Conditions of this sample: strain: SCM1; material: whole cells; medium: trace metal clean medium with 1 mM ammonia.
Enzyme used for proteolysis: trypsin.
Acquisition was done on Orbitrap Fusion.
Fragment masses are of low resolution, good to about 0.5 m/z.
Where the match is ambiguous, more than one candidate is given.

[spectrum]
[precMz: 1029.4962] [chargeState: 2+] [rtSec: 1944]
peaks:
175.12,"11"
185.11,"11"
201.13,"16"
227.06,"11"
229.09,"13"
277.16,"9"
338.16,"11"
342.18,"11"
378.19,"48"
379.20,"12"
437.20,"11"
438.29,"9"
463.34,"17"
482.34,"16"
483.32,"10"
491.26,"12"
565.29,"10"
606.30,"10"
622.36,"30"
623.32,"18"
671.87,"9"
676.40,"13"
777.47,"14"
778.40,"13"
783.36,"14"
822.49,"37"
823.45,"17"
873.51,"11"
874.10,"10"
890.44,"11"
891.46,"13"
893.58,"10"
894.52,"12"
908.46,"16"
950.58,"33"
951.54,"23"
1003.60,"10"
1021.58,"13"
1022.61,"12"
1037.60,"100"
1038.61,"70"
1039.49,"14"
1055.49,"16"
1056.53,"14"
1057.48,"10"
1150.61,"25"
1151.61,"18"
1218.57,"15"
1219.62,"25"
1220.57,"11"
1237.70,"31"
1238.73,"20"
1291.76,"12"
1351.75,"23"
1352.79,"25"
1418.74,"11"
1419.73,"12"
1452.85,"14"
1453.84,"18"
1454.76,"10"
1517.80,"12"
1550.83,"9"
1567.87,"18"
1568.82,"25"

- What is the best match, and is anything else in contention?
  FDDIDTNSISGASLGQVYR
Certainty: almost certain

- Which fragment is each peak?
  y1 = 175.12, y2 = 338.16, b3 = 378.19, b3 iso1 = 379.20, y3 = 437.20, a4 = 463.34, b4 = 491.26, y4 = 565.29, b5 = 606.30, y5 = 622.36, y13^2+ = 676.40, y7 = 822.49, y7 iso1 = 823.45, b8-H2O = 890.44, b8-NH3 = 891.46, y8 = 893.58, b8 = 908.46, y9 = 950.58, y9 iso1 = 951.54, b9 = 1021.58, y10 = 1037.60, y10 iso1 = 1038.61, y11 = 1150.61, y11 iso1 = 1151.61, b12-H2O = 1218.57, b12-NH3 or y12-H2O = 1219.62, y12 = 1237.70, y12 iso1 = 1238.73, y13 = 1351.75, b14-H2O = 1418.74, b14-NH3 = 1419.73, y14 = 1452.85, y15-NH3 = 1550.83, y15 = 1567.87

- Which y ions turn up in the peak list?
  y1, y2, y3, y4, y5, y7, y8, y9, y10, y11, y12, y13, y14 and y15.

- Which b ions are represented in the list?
  b3, b4, b5, b8 and b9.

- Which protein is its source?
  ABC-1 domain protein (Nmar_1709, A9A2S8), residues 110 to 128.

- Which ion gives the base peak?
  The peak at m/z 1037.60 is the ion y10, which here means the last 10 residues (SGASLGQVYR), charge 1+.